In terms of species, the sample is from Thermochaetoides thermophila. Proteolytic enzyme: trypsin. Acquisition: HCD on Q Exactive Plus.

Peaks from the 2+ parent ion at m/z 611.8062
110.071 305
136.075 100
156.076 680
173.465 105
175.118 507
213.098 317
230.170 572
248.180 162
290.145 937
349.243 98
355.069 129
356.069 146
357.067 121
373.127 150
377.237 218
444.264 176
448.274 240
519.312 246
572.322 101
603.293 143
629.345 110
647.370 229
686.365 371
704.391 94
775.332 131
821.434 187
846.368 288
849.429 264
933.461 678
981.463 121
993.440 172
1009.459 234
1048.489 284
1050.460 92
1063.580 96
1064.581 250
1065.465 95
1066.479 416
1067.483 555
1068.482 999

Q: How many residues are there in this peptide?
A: Peptide length = 9 residues.

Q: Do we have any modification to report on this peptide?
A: Yes - a TMT 6/10/11-plex tag on the N-terminus.

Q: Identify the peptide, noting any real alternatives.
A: [TMT6plex]-FAAQGNDDR
Reliability: 90%

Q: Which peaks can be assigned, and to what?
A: 175.118 = y1, 290.145 = y2, 775.332 = y7, 846.368 = y8, 377.237 = b1, 448.274 = b2, 519.312 = b3, 647.370 = b4, 704.391 = b5, 933.461 = b7, 1048.489 = b8, 349.243 = a1, 603.293 = precursor-17(2+), 230.170 = tag ion